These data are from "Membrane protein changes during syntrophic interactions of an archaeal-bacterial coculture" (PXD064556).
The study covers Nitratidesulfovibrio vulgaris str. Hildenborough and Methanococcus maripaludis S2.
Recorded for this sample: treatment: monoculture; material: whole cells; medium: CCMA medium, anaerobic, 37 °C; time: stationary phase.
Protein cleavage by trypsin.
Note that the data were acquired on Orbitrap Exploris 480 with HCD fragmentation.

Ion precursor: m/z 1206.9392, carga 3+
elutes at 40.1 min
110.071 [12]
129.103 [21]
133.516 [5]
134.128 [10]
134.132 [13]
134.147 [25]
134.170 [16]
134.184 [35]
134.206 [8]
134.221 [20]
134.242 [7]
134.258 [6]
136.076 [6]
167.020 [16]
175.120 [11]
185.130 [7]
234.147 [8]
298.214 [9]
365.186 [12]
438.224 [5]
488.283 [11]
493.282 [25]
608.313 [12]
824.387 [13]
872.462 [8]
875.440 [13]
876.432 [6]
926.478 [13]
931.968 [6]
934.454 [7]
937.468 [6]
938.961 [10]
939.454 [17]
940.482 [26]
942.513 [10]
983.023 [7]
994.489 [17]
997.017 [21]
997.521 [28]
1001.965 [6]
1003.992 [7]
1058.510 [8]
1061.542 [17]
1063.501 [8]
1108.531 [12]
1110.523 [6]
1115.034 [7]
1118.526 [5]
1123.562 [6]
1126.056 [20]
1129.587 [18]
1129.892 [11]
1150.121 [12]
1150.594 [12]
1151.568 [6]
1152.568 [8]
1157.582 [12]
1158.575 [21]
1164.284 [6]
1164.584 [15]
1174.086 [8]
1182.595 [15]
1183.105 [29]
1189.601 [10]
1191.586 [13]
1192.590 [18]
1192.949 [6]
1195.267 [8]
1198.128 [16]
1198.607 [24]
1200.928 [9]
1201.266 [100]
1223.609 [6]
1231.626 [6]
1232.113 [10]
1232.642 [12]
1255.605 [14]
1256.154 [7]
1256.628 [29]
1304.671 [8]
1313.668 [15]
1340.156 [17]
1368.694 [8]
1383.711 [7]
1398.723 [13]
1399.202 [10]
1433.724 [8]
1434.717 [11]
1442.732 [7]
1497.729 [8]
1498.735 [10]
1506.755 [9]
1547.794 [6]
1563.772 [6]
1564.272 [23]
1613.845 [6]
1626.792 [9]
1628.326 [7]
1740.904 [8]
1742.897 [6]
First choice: EIKREGLDTDLLTEEHLEELFNGLSEDKMSK (very strong)
Mods: none; Monoisotopic mass: 3617.7771 Da; Precursor error: +5.2 ppm; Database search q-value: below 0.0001; Protein match: Glutamyl-tRNA(Gln) amidotransferase subunit E (gatE, Q6LXT2); Residues: 510-540; Protein's organism: Methanococcus maripaludis; Neutral mass: 3617.796 Da
Fragment assignments: immonium H at 110.071, y1-H2O at 129.103, y2 at 234.147, y3 at 365.186, y4 at 493.282, y5 at 608.313, y7 at 824.387, b16-NH3(2+) at 931.968, y8 at 937.468, y16(2+) at 938.961, y16(2+) isotope at 939.454, b16(2+) at 940.482, y9 at 994.489, b17(2+) at 997.017, b17(2+) isotope at 997.521, b18(2+) at 1061.542, y10 at 1108.531, y19(2+) at 1118.526, b19(2+) at 1126.056, a10 at 1129.587, b10 at 1157.582, b20-NH3(2+) at 1174.086, b20(2+) at 1182.595, b20(2+) isotope at 1183.105, precursor-H2O(3+) at 1200.928, precursor-NH3(3+) at 1201.266, y21(2+) at 1231.626, y11 at 1255.605, b21(2+) at 1256.154, y12 at 1368.694, y13 at 1497.729, y13 isotope at 1498.735, b27(2+) at 1563.772, b14 at 1613.845, y14 at 1626.792, b15 at 1742.897